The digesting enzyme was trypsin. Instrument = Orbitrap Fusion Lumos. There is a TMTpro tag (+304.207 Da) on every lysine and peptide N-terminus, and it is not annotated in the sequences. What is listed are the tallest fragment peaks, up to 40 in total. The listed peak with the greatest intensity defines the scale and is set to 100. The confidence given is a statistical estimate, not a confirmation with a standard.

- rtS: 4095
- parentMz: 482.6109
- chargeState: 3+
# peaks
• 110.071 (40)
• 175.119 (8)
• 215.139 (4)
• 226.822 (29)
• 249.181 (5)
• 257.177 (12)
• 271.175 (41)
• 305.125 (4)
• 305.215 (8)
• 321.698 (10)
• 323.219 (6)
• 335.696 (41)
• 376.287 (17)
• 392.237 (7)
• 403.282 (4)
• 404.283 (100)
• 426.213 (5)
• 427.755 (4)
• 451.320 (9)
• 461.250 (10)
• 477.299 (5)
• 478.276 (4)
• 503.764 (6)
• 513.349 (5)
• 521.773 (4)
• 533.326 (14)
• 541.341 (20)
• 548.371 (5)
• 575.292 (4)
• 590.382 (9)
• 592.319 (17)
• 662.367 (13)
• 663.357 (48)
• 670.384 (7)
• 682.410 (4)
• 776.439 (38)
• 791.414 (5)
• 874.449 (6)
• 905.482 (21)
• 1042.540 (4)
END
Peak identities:
175.119  y1
478.276  y3
592.319  y4
663.357  y5
776.439  y6
905.482  y7
1042.540  y8
521.773  y8++
404.283  b1
541.341  b2
271.175  b2++
670.384  b3
335.696  b3++
392.237  b4++
427.755  b5++
461.250  y3-NH3
575.292  y4-NH3
376.287  a1
513.349  a2
305.125  NW(+3.99) internal
110.071  immonium H
305.215  cleaved tag
Assignment: VHELANW(+3.99)LR
P(correct): 0.90
Formula: C59[13C]7H105N17[15N]2O17
Monoisotopic mass: 1444.8111 Da
Mass error: -0.2 ppm
Matched intensity: 75%
Bond coverage: 7 of 8
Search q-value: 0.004
Stretches of unproven order: W7-L8